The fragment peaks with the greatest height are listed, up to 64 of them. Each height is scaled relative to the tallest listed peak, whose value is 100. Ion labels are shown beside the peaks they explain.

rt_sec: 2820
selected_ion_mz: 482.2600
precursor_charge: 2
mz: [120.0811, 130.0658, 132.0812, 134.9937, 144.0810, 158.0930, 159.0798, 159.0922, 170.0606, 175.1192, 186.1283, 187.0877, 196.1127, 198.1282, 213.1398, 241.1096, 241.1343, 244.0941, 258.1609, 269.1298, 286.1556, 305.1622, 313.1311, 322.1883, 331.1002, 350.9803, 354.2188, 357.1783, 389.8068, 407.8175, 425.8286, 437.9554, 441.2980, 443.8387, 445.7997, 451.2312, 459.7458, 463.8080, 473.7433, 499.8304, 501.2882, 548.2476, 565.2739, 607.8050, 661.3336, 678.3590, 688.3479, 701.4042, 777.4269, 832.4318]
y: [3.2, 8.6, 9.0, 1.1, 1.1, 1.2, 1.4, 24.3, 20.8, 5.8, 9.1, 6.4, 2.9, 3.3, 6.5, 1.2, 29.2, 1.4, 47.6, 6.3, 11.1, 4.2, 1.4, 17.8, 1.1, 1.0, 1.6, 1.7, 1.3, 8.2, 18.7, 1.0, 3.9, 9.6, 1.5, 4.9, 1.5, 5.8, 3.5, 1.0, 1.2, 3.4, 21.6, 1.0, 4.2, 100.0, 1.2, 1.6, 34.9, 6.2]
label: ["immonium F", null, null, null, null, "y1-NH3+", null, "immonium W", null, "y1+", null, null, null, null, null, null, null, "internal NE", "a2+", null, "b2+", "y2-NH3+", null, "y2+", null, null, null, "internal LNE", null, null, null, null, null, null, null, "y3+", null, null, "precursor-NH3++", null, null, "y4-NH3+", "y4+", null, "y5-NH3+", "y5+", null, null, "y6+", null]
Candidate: WVLNEFR
Estimated confidence: firm
Modifications: none
Molecular formula: C46H66N12O11
Theoretical neutral mass: 962.4974 Da
Intensity explained: 62%
Backbone bonds with an ion: 6 of 6
Taxon: Homo sapiens
Measured neutral mass: 962.505 Da
Order not fixed by the main ion series: none

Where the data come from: The sample is from Homo sapiens. Fragment ions were generated by HCD.